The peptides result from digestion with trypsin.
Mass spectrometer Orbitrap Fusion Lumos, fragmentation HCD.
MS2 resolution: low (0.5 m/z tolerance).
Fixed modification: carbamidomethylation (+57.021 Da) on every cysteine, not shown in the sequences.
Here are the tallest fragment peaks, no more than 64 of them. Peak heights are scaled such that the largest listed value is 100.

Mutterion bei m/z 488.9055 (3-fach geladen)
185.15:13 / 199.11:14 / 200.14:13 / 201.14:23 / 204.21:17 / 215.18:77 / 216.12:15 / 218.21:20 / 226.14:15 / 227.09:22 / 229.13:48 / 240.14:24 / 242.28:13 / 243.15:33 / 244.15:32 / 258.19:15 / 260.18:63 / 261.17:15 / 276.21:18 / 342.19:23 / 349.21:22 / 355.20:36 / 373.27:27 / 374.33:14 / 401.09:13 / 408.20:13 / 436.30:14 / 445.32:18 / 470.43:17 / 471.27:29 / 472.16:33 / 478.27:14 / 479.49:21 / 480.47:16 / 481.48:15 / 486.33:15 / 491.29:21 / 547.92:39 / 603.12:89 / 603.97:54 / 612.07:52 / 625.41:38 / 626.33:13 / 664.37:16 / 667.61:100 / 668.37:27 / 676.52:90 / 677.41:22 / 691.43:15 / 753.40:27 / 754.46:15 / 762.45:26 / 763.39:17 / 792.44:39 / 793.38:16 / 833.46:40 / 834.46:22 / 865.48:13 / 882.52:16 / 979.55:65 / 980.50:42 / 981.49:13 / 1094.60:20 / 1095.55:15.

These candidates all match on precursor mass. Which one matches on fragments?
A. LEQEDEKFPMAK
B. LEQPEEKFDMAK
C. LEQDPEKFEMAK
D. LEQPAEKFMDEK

Answer C: LEQDPEKFEMAK.

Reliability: confident, 99%
Matched peaks: 218.21: y2, 349.21: y3, 478.27: y4, 625.41: y5, 753.40: y6, 882.52: y7, 979.55: y8, 1094.60: y9, 547.92: y9²⁺, 612.07: y10²⁺, 676.52: y11²⁺, 243.15: b2, 486.33: b4, 201.14: y2-NH3, 215.18: a2, 626.33: y5 iso1, 754.46: y6 iso1, 980.50: y8 iso1, 1095.55: y9 iso1